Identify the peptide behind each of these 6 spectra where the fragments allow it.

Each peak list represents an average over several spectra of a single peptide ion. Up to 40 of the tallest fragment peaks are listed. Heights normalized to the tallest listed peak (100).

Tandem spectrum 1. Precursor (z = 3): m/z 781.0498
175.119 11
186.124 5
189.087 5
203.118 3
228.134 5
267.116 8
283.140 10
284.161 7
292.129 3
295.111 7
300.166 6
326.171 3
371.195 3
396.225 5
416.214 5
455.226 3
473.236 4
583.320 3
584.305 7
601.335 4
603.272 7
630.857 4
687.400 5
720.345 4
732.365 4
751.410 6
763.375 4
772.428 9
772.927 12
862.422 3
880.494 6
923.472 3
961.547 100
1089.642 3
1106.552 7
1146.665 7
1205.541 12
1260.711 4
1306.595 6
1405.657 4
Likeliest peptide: M[Oxidation]FTGSIVAIVTPMDEKGNVC[Carbamidomethyl]R
How sure: 90%
Ions assigned:
175.119 11 y1
186.124 5 unassigned
189.087 5 unassigned
203.118 3 unassigned
228.134 5 unassigned
267.116 8 a2
283.140 10 unassigned
284.161 7 unassigned
292.129 3 unassigned
295.111 7 b2
300.166 6 unassigned
326.171 3 unassigned
371.195 3 unassigned
396.225 5 unassigned
416.214 5 y3-H2O
455.226 3 unassigned
473.236 4 unassigned
583.320 3 unassigned
584.305 7 unassigned
601.335 4 unassigned
603.272 7 y10 2+
630.857 4 unassigned
687.400 5 unassigned
720.345 4 unassigned
732.365 4 unassigned
751.410 6 unassigned
763.375 4 unassigned
772.428 9 unassigned
772.927 12 unassigned
862.422 3 y7
880.494 6 unassigned
923.472 3 unassigned
961.547 100 unassigned
1089.642 3 unassigned
1106.552 7 unassigned
1146.665 7 unassigned
1205.541 12 y10
1260.711 4 unassigned
1306.595 6 y11
1405.657 4 y12

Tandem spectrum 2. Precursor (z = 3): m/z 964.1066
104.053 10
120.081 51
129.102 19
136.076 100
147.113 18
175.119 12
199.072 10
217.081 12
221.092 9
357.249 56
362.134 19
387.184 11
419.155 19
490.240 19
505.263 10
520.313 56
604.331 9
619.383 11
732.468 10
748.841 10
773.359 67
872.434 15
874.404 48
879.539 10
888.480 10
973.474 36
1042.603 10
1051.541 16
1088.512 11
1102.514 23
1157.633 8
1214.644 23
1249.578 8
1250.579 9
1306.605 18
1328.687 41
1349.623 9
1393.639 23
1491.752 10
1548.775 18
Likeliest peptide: LTEKDGEVTDFN[Deamidated]FSGFEVTPADWER
How sure: 90%
Ions assigned:
104.053 10 unassigned
120.081 51 immonium F
129.102 19 unassigned
136.076 100 unassigned
147.113 18 unassigned
175.119 12 y1
199.072 10 unassigned
217.081 12 unassigned
221.092 9 unassigned
357.249 56 unassigned
362.134 19 unassigned
387.184 11 b7 2+
419.155 19 unassigned
490.240 19 y3
505.263 10 unassigned
520.313 56 unassigned
604.331 9 unassigned
619.383 11 unassigned
732.468 10 unassigned
748.841 10 unassigned
773.359 67 b7
872.434 15 b8
874.404 48 y7
879.539 10 unassigned
888.480 10 unassigned
973.474 36 b9
1042.603 10 unassigned
1051.541 16 unassigned
1088.512 11 b10
1102.514 23 y9
1157.633 8 unassigned
1214.644 23 unassigned
1249.578 8 y10
1250.579 9 y10 iso1
1306.605 18 y11
1328.687 41 unassigned
1349.623 9 unassigned
1393.639 23 y12
1491.752 10 unassigned
1548.775 18 unassigned

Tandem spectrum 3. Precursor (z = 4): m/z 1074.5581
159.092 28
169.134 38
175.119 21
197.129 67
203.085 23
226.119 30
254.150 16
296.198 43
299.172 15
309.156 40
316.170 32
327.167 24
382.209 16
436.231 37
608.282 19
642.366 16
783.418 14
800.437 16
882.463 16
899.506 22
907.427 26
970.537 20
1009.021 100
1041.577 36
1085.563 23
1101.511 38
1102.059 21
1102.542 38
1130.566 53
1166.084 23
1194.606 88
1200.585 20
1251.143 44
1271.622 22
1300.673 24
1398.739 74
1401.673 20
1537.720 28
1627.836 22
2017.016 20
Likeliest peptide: MALVN[Deamidated]LSAVAAPAGTMPVVLGAGWPGVLLHEAVGHGLEGDFNR
How sure: 90%
Ions assigned:
159.092 28 immonium W
169.134 38 internal-PV-CO
175.119 21 y1
197.129 67 internal-PV
203.085 23 b2
226.119 30 internal-PAG
254.150 16 internal-PGV
296.198 43 internal-PVV
299.172 15 internal-LGAG
309.156 40 unassigned
316.170 32 b3
327.167 24 internal-PAGT
382.209 16 unassigned
436.231 37 y3
608.282 19 y5
642.366 16 unassigned
783.418 14 b8-H2O
800.437 16 unassigned
882.463 16 unassigned
899.506 22 unassigned
907.427 26 y8
970.537 20 unassigned
1009.021 100 y19 2+
1041.577 36 unassigned
1085.563 23 unassigned
1101.511 38 y10
1102.059 21 y20 2+
1102.542 38 unassigned
1130.566 53 y21 2+
1166.084 23 y22 2+
1194.606 88 y23 2+
1200.585 20 y11
1251.143 44 y24 2+
1271.622 22 y12
1300.673 24 y25 2+
1398.739 74 y27 2+
1401.673 20 unassigned
1537.720 28 y14
1627.836 22 unassigned
2017.016 20 y19

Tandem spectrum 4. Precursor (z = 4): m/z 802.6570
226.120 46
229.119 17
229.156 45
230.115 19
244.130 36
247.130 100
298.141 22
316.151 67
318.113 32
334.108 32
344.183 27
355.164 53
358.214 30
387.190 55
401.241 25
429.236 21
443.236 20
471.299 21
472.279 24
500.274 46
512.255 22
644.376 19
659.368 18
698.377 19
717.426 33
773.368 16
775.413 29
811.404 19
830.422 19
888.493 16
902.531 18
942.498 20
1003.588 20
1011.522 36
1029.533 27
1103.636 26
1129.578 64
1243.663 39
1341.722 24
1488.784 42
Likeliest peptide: LSDIAPTMLSLMGM[Oxidation]EIPQEMTGKPLFIVE
How sure: 40%
Not ruled out: LSDIAPTMLSLM[Oxidation]GMEIPQEMTGKPLFIVE (40%); LSDIAPTMLSLMGMEIPQEM[Oxidation]TGKPLFIVE (5%)
The fragments leave the site open.
Ions assigned for the first candidate:
226.120 46 internal-PQ
229.119 17 y2-H2O
229.156 45 unassigned
230.115 19 unassigned
244.130 36 unassigned
247.130 100 y2
298.141 22 b3-H2O
316.151 67 b3
318.113 32 unassigned
334.108 32 internal-GM[Oxidation]E
344.183 27 unassigned
355.164 53 internal-PQE
358.214 30 internal-PLF
387.190 55 internal-SDIA
401.241 25 a4
429.236 21 b4
443.236 20 internal-PTML
471.299 21 internal-PLFI
472.279 24 a5
500.274 46 b5
512.255 22 unassigned
644.376 19 unassigned
659.368 18 unassigned
698.377 19 b7
717.426 33 y6
773.368 16 unassigned
775.413 29 unassigned
811.404 19 b8-H2O
830.422 19 unassigned
888.493 16 unassigned
902.531 18 y8
942.498 20 b9
1003.588 20 y9
1011.522 36 b10-H2O
1029.533 27 b10
1103.636 26 unassigned
1129.578 64 unassigned
1243.663 39 unassigned
1341.722 24 unassigned
1488.784 42 y13

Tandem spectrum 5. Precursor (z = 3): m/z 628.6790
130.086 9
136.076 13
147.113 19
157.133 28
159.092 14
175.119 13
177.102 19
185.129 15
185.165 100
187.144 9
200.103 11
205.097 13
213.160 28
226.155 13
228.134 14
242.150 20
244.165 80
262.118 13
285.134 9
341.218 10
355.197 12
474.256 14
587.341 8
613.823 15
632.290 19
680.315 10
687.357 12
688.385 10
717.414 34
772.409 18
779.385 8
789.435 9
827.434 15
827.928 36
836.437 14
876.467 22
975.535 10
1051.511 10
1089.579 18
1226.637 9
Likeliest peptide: LVQAVFHNVSTTITEPK
How sure: 99%
Ions assigned:
130.086 9 y1-NH3
136.076 13 unassigned
147.113 19 y1
157.133 28 unassigned
159.092 14 unassigned
175.119 13 unassigned
177.102 19 unassigned
185.129 15 unassigned
185.165 100 a2
187.144 9 unassigned
200.103 11 internal-QA
205.097 13 unassigned
213.160 28 b2
226.155 13 y2-H2O
228.134 14 internal-VQ
242.150 20 unassigned
244.165 80 y2
262.118 13 unassigned
285.134 9 internal-FH
341.218 10 b3
355.197 12 y3-H2O
474.256 14 y4
587.341 8 y5
613.823 15 y11 2+
632.290 19 unassigned
680.315 10 unassigned
687.357 12 y12 2+
688.385 10 y6
717.414 34 unassigned
772.409 18 y14 2+
779.385 8 unassigned
789.435 9 y7
827.434 15 y15-H2O 2+
827.928 36 y15-NH3 2+
836.437 14 y15 2+
876.467 22 y8
975.535 10 y9
1051.511 10 unassigned
1089.579 18 y10
1226.637 9 y11

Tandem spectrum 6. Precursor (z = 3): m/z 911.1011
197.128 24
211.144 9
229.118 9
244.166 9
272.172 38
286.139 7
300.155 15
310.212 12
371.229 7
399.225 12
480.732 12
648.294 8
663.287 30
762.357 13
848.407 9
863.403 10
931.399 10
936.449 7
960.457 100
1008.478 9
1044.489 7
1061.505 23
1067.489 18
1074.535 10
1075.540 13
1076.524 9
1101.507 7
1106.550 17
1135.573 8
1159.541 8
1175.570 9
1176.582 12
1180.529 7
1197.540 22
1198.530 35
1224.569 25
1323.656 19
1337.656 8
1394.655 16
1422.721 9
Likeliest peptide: LVNN[Deamidated]HLDEMMPVIYTPTVGAAC[Carbamidomethyl]ER
How sure: 45%
Not ruled out: LVN[Deamidated]NHLDEMMPVIYTPTVGAAC[Carbamidomethyl]ER (45%)
The fragments leave the site open.
Ions assigned for the first candidate:
197.128 24 internal-PV
211.144 9 unassigned
229.118 9 internal-LD
244.166 9 unassigned
272.172 38 unassigned
286.139 7 unassigned
300.155 15 internal-TPT
310.212 12 internal-PVI
371.229 7 unassigned
399.225 12 internal-TPTV
480.732 12 y9 2+
648.294 8 b11 2+
663.287 30 y6
762.357 13 y7
848.407 9 unassigned
863.403 10 y8
931.399 10 unassigned
936.449 7 b8
960.457 100 y9
1008.478 9 unassigned
1044.489 7 y10-NH3
1061.505 23 y10
1067.489 18 b9
1074.535 10 unassigned
1075.540 13 unassigned
1076.524 9 unassigned
1101.507 7 unassigned
1106.550 17 unassigned
1135.573 8 unassigned
1159.541 8 unassigned
1175.570 9 unassigned
1176.582 12 unassigned
1180.529 7 b10-H2O
1197.540 22 unassigned
1198.530 35 b10
1224.569 25 y11
1323.656 19 unassigned
1337.656 8 y12
1394.655 16 b12
1422.721 9 unassigned

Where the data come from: organism=Escherichia coli. Fragment ions were generated by HCD.